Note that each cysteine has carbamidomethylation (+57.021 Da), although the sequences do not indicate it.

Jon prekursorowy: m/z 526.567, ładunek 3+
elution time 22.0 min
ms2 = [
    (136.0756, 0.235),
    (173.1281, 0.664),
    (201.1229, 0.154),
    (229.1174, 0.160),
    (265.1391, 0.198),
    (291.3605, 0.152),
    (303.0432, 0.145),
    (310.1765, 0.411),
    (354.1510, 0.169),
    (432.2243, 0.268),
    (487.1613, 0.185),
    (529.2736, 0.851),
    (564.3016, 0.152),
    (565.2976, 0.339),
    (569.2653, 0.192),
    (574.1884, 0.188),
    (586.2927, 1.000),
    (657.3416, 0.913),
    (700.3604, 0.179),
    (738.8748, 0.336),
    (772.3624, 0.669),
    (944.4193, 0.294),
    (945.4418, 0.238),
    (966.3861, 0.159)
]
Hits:
1. CESQSTLDAGPGEAR 0.90
Mods: only the fixed ones
Elemental formula: C61H100N20O27S
Calculated mass: 1576.6787 Da
Explained intensity: 58%
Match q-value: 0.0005
Neutral mass: 1576.679 Da
Residues the ladder does not order: C1-L7, G12-R15
Assigned peaks:
201.12,LD-CO internal
229.12,LD internal
265.14,y5 2+
432.22,y4
487.16,b4-H2O
529.27,y5
569.27,y6-NH3
574.19,b5-H2O
586.29,y6
657.34,y7
772.36,y8

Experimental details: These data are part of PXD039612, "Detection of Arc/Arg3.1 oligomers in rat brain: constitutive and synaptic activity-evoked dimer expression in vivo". This sample is of Rattus norvegicus origin. The proteins underwent trypsin digestion. Spectra from Orbitrap Exploris 480, fragmentation method HCD.